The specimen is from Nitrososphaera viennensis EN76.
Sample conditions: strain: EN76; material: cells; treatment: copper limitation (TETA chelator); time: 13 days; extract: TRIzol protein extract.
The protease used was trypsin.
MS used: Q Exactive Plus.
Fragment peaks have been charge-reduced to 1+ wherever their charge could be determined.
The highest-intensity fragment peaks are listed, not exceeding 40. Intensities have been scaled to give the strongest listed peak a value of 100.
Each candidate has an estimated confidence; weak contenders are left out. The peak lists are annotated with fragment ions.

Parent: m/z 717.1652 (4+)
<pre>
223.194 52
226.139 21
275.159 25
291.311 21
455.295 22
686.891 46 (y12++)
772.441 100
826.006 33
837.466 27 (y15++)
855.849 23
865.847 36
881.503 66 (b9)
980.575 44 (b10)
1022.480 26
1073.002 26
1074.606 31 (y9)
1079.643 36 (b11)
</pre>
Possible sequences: {"KLPGAVDTVVVLMGIGQLEEISKDLIK": "60%"}
Measured neutral mass: 2864.632 Da